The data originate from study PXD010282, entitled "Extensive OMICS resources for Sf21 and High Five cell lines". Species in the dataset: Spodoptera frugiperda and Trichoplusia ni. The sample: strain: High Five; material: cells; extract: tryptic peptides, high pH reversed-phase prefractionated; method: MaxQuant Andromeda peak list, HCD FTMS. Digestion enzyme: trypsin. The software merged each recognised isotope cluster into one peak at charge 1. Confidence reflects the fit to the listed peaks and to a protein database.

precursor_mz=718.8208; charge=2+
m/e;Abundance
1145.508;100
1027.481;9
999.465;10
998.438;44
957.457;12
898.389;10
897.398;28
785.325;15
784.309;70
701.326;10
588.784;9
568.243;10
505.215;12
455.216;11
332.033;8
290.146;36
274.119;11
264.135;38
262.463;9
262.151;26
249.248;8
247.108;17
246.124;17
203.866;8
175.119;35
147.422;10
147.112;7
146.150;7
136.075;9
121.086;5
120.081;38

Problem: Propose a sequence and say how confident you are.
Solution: QYFTITDYDDR
Assignment confidence: confident, 99%
Could also be: n/a

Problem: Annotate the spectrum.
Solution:
1145.508 → y9
784.309 → y6
998.438 → y8
120.081 → imm(F)
264.135 → a2
290.146 → y2
175.119 → y1
897.398 → y7
274.119 → b2-H2O
568.243 → y4
136.075 → imm(Y)
121.086 → imm(F) M+1

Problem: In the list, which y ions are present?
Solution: y1, y2, y4, y6, y7, y8 and y9.

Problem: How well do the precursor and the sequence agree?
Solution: The deviation from the calculated m/z of 718.8201 is +1.0 ppm.

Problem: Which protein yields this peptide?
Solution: Tenascin-like protein (LOC118263566, A0A9R0E8I2, Spodoptera frugiperda), residues 2601 to 2611; the same sequence is also encoded elsewhere (other genes: 2).